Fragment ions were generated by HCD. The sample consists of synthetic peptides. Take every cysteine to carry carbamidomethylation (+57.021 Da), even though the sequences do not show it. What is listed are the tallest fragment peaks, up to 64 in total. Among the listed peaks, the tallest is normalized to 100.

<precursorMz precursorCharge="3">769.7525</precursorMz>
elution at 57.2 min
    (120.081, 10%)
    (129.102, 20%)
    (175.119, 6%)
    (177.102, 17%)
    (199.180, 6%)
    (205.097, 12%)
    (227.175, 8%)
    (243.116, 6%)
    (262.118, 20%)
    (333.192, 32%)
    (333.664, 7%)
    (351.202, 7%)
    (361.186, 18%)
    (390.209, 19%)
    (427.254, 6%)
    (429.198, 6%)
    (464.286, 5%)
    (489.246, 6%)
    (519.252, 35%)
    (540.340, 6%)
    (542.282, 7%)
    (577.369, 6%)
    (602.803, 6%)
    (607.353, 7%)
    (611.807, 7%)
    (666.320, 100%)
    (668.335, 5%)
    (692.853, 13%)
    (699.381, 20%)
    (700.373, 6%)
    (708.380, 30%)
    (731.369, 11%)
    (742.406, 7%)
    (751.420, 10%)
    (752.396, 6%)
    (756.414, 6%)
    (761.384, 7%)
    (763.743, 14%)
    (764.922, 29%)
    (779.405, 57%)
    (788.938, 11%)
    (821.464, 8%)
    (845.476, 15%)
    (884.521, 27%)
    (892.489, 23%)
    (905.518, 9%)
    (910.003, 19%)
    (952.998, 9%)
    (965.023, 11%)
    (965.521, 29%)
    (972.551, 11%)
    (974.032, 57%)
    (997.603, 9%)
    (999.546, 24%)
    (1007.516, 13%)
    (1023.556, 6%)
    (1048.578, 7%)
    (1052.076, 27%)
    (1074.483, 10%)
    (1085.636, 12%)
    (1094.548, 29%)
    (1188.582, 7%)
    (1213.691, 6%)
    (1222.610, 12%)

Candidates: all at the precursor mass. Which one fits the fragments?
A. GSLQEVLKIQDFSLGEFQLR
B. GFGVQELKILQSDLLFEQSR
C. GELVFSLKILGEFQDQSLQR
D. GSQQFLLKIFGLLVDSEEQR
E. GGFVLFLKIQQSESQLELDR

Answer: B

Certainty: secure, 99%
Annotation:
120.081,F immonium
175.119,y1
177.102,a2
199.180,int IL-CO
205.097,b2
227.175,int IL
262.118,b3
333.192,a4
333.664,y5++
361.186,b4
390.209,y3
489.246,b5
519.252,y4
602.803,y10-H2O++
607.353,b11++
611.807,y10++
666.320,y5
699.381,b13-H2O++
708.380,b13++
731.369,b7
756.414,b14-NH3++
763.743,p-H2O+++
764.922,b14++
779.405,y6
788.938,y13++
821.464,b15++
845.476,y14++
892.489,y7
910.003,y15++
965.023,y16-H2O++
965.521,y16-NH3++
972.551,b9
974.032,y16++
1007.516,y8
1023.556,b18++
1052.076,y18++
1085.636,b10
1094.548,y9
1213.691,b11
1222.610,y10